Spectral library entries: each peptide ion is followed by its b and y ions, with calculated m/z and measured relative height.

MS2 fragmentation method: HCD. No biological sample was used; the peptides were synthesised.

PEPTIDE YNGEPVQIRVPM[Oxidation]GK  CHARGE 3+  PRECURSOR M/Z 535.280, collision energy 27
m/z 570.83, intensity 100, assignment y10++;
m/z 663.86, intensity 55, assignment y12++;
m/z 720.89, intensity 24, assignment y13++;
m/z 278.11, intensity 17, assignment b2;
m/z 529.27, intensity 8, assignment b9++;
m/z 448.22, intensity 6, assignment y4;
m/z 944.53, intensity 5, assignment y8;
m/z 335.14, intensity 4, assignment b3;
m/z 635.35, intensity 4, assignment y11++;
m/z 1140.66, intensity 4, assignment y10;
m/z 472.77, intensity 3, assignment y8++;
m/z 522.31, intensity 3, assignment y9++;
m/z 816.48, intensity 3, assignment y7;
m/z 147.11, intensity 2, assignment y1;
m/z 204.13, intensity 2, assignment y2;
m/z 464.18, intensity 2, assignment b4;
m/z 547.29, intensity 1, assignment y5;
m/z 627.34, intensity 1, assignment b11++;
m/z 1043.60, intensity 1, assignment y9

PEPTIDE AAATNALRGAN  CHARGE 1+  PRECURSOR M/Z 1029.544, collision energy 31
m/z 769.43, intensity 100, assignment b8;
m/z 897.49, intensity 61, assignment b10;
m/z 500.25, intensity 58, assignment b6;
m/z 429.21, intensity 23, assignment b5;
m/z 601.34, intensity 18, assignment y6;
m/z 613.33, intensity 17, assignment b7

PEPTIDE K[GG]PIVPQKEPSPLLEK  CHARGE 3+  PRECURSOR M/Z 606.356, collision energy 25
m/z 783.46, intensity 100, assignment y7;
m/z 517.80, intensity 84, assignment b8++;
m/z 552.35, intensity 36, assignment b4;
m/z 633.36, intensity 23, assignment y11++;
m/z 787.96, intensity 23, assignment y14++;
m/z 777.46, intensity 21, assignment b6;
m/z 912.50, intensity 21, assignment y8;
m/z 453.28, intensity 17, assignment b3;
m/z 392.23, intensity 13, assignment y7++;
m/z 682.89, intensity 9, assignment y12++;
m/z 771.46, intensity 9, assignment b13++;
m/z 905.56, intensity 9, assignment b7;
m/z 1040.60, intensity 9, assignment y9;
m/z 520.80, intensity 7, assignment y9++;
m/z 835.98, intensity 7, assignment b14++;
m/z 276.16, intensity 6, assignment y2;
m/z 340.20, intensity 6, assignment b2;
m/z 599.38, intensity 6, assignment y5;
m/z 1034.60, intensity 6, assignment b8;
m/z 389.24, intensity 5, assignment y3;
m/z 147.11, intensity 4, assignment y1;
m/z 609.85, intensity 4, assignment b10++;
m/z 649.40, intensity 4, assignment b5;
m/z 714.91, intensity 4, assignment b12++;
m/z 739.43, intensity 4, assignment y13++;
m/z 686.41, intensity 3, assignment y6

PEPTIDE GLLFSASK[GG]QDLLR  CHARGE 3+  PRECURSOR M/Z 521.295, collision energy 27
m/z 639.84, intensity 100, assignment y10++;
m/z 566.31, intensity 74, assignment y9++;
m/z 696.39, intensity 55, assignment y11++;
m/z 171.11, intensity 26, assignment b2;
m/z 487.27, intensity 25, assignment y7++;
m/z 284.20, intensity 24, assignment b3;
m/z 522.79, intensity 23, assignment y8++;
m/z 644.37, intensity 22, assignment y5;
m/z 516.31, intensity 17, assignment y4;
m/z 175.12, intensity 10, assignment y1;
m/z 973.54, intensity 10, assignment y7;
m/z 401.29, intensity 9, assignment y3;
m/z 288.20, intensity 7, assignment y2;
m/z 443.76, intensity 7, assignment y6++;
m/z 1131.61, intensity 7, assignment y9;
m/z 1044.58, intensity 6, assignment y8;
m/z 886.51, intensity 5, assignment y6;
m/z 431.27, intensity 2, assignment b4;
m/z 523.79, intensity 2, assignment b9++;
m/z 518.30, intensity 1, assignment b5

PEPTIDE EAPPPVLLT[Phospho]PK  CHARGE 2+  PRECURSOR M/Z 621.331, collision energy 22
m/z 521.29, intensity 100, assignment y9++;
m/z 944.52, intensity 9, assignment y8;
m/z 847.47, intensity 5, assignment y7;
m/z 1041.57, intensity 4, assignment y9;
m/z 651.35, intensity 3, assignment y5;
m/z 201.09, intensity 2, assignment b2;
m/z 425.18, intensity 2, assignment y3;
m/z 472.76, intensity 2, assignment y8++;
m/z 244.17, intensity 1, assignment y2

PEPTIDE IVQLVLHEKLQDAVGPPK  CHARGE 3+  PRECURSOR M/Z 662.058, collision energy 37
m/z 341.22, intensity 100, assignment y3;
m/z 398.24, intensity 58, assignment y4;
m/z 659.86, intensity 31, assignment y12++;
m/z 213.16, intensity 28, assignment b2;
m/z 244.17, intensity 26, assignment y2;
m/z 568.35, intensity 23, assignment y6;
m/z 1052.61, intensity 23, assignment y10;
m/z 147.11, intensity 22, assignment y1;
m/z 1181.65, intensity 22, assignment y11;
m/z 822.48, intensity 21, assignment y15++;
m/z 716.40, intensity 18, assignment y13++;
m/z 765.94, intensity 15, assignment y14++;
m/z 811.43, intensity 15, assignment y8;
m/z 924.51, intensity 15, assignment y9;
m/z 1318.71, intensity 14, assignment y12;
m/z 497.31, intensity 12, assignment y5;
m/z 683.37, intensity 12, assignment y7;
m/z 886.51, intensity 9, assignment y16++;
m/z 936.04, intensity 8, assignment y17++;
m/z 454.30, intensity 7, assignment b4;
m/z 1431.80, intensity 7, assignment y13;
m/z 171.11, intensity 3, assignment y3++

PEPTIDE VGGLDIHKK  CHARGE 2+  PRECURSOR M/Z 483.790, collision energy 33
m/z 867.50, intensity 100, assignment y8;
m/z 434.26, intensity 71, assignment y8++;
m/z 640.38, intensity 37, assignment y5;
m/z 412.27, intensity 31, assignment y3;
m/z 810.48, intensity 30, assignment y7;
m/z 405.75, intensity 24, assignment y7++;
m/z 525.35, intensity 24, assignment y4;
m/z 157.10, intensity 20, assignment b2;
m/z 214.12, intensity 18, assignment b3;
m/z 275.21, intensity 18, assignment y2;
m/z 147.11, intensity 15, assignment y1;
m/z 753.46, intensity 8, assignment y6;
m/z 377.23, intensity 7, assignment y6++;
m/z 442.23, intensity 5, assignment b5;
m/z 692.37, intensity 4, assignment b7;
m/z 320.69, intensity 3, assignment y5++;
m/z 820.47, intensity 3, assignment b8;
m/z 327.20, intensity 1, assignment b4;
m/z 555.31, intensity 1, assignment b6

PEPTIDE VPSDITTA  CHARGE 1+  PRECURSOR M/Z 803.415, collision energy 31
m/z 399.19, intensity 100, assignment b4;
m/z 512.27, intensity 57, assignment b5;
m/z 704.35, intensity 24, assignment y7;
m/z 613.32, intensity 23, assignment b6;
m/z 197.13, intensity 22, assignment b2;
m/z 284.16, intensity 8, assignment b3

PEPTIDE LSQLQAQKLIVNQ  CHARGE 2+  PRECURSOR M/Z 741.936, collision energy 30
m/z 261.12, intensity 100, assignment y2;
m/z 147.08, intensity 90, assignment y1;
m/z 1010.60, intensity 45, assignment b9;
m/z 1123.68, intensity 45, assignment b10;
m/z 329.18, intensity 41, assignment b3;
m/z 913.55, intensity 30, assignment y8;
m/z 360.19, intensity 29, assignment y3;
m/z 1222.75, intensity 29, assignment b11;
m/z 442.27, intensity 22, assignment b4;
m/z 1041.61, intensity 20, assignment y9;
m/z 505.80, intensity 19, assignment b9++;
m/z 769.42, intensity 18, assignment b7;
m/z 897.52, intensity 17, assignment b8;
m/z 570.32, intensity 15, assignment b5;
m/z 714.45, intensity 13, assignment y6;
m/z 1154.69, intensity 12, assignment y10;
m/z 641.36, intensity 11, assignment b6;
m/z 842.51, intensity 10, assignment y7;
m/z 1336.79, intensity 10, assignment b12;
m/z 201.12, intensity 9, assignment b2;
m/z 449.26, intensity 7, assignment b8++;
m/z 473.27, intensity 6, assignment y4;
m/z 562.35, intensity 6, assignment b10++

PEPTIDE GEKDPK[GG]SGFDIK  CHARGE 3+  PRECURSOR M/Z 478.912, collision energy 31
m/z 430.19, intensity 100, assignment b4;
m/z 666.35, intensity 70, assignment y6;
m/z 503.27, intensity 55, assignment y8++;
m/z 260.20, intensity 39, assignment y2;
m/z 147.11, intensity 36, assignment y1;
m/z 624.83, intensity 29, assignment y10++;
m/z 579.31, intensity 22, assignment y5;
m/z 187.07, intensity 14, assignment b2;
m/z 315.17, intensity 8, assignment b3;
m/z 375.22, intensity 7, assignment y3;
m/z 385.20, intensity 7, assignment b6++;
m/z 522.29, intensity 7, assignment y4;
m/z 1005.54, intensity 5, assignment y8;
m/z 527.25, intensity 4, assignment b5;
m/z 560.79, intensity 4, assignment y9++;
m/z 588.27, intensity 4, assignment b10++;
m/z 428.71, intensity 3, assignment b7++;
m/z 769.38, intensity 3, assignment b6;
m/z 333.68, intensity 2, assignment y6++;
m/z 908.48, intensity 2, assignment y7;
m/z 1120.56, intensity 2, assignment y9

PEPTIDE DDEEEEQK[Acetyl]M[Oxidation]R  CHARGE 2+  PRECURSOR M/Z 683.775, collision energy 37
m/z 231.06, intensity 100, assignment b2;
m/z 175.12, intensity 63, assignment y1;
m/z 878.40, intensity 52, assignment y6;
m/z 360.10, intensity 51, assignment b3;
m/z 620.32, intensity 39, assignment y4;
m/z 749.36, intensity 38, assignment y5;
m/z 322.15, intensity 37, assignment y2;
m/z 492.26, intensity 35, assignment y3;
m/z 1007.45, intensity 26, assignment y7;
m/z 489.15, intensity 18, assignment b4

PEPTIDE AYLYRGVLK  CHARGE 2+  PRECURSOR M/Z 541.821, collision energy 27
m/z 936.53, intensity 100, assignment b8;
m/z 848.54, intensity 82, assignment y7;
m/z 147.11, intensity 78, assignment y1;
m/z 823.45, intensity 73, assignment b7;
m/z 235.11, intensity 59, assignment b2;
m/z 735.45, intensity 53, assignment y6;
m/z 260.20, intensity 43, assignment y2;
m/z 506.30, intensity 43, assignment y8++;
m/z 424.77, intensity 39, assignment y7++;
m/z 348.19, intensity 14, assignment b3;
m/z 572.39, intensity 8, assignment y5;
m/z 416.29, intensity 7, assignment y4;
m/z 667.36, intensity 7, assignment b5;
m/z 1011.60, intensity 5, assignment y8;
m/z 412.23, intensity 4, assignment b7++;
m/z 724.38, intensity 4, assignment b6;
m/z 368.23, intensity 2, assignment y6++

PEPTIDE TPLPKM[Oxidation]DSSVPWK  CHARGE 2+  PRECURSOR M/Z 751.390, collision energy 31
m/z 430.24, intensity 100, assignment y3;
m/z 595.80, intensity 43, assignment y10++;
m/z 1190.59, intensity 29, assignment y10;
m/z 1072.53, intensity 23, assignment b10;
m/z 199.11, intensity 20, assignment b2;
m/z 312.19, intensity 20, assignment b3;
m/z 333.19, intensity 16, assignment y2;
m/z 147.11, intensity 13, assignment y1;
m/z 652.34, intensity 11, assignment y11++;
m/z 700.87, intensity 9, assignment y12++;
m/z 703.38, intensity 7, assignment y6;
m/z 965.44, intensity 6, assignment y8;
m/z 529.31, intensity 4, assignment y4;
m/z 547.27, intensity 4, assignment y9++;
m/z 799.40, intensity 4, assignment b7;
m/z 1303.67, intensity 4, assignment y11;
m/z 818.40, intensity 3, assignment y7;
m/z 973.47, intensity 3, assignment b9;
m/z 1093.53, intensity 3, assignment y9;
m/z 409.24, intensity 2, assignment b4;
m/z 537.34, intensity 2, assignment b5;
m/z 616.35, intensity 2, assignment y5;
m/z 678.34, intensity 2, assignment b12++